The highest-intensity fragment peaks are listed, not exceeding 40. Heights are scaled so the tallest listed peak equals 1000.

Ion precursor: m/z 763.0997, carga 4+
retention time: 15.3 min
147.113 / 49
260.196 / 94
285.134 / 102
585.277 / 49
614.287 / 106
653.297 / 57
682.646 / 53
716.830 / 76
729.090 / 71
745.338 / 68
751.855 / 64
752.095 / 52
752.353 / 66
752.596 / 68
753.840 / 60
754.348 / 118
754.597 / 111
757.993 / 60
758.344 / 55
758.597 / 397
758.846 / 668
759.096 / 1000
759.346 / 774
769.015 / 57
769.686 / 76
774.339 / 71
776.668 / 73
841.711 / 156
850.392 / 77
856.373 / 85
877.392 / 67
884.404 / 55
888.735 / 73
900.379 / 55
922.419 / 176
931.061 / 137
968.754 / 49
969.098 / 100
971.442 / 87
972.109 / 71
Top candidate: HFNKPVSGPSQAHDNHSFTTDHGESTSK
Match confidence: 0.90
Modifications: none
Molecular formula: C129H189N41O46
Calculated monoisotopic mass: 3048.3710 Da
Bonds covered: 10 of 27
Neutral mass: 3048.370 Da
Residues whose order the peaks leave open: P5-A12, H13-D14, N15-H16, F18-D21, H22-S27
Labelled peaks:
147.11	y1+
285.13	b2+
585.28	b16+++
614.29	b17+++
751.86	b14++
752.35	b14++ M+1
758.60	precursor-H2O++++
758.85	precursor-NH3++++
759.10	precursor-NH3++++ M+1
759.35	precursor-NH3++++ M+2
769.02	b21+++
774.34	y14++
841.71	y24+++
884.40	y25+++
900.38	y16++
922.42	y26+++
971.44	y27+++

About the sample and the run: Experimental condition: run type: standard. MS2 fragmentation method: HCD. Origin: chemical peptide synthesis.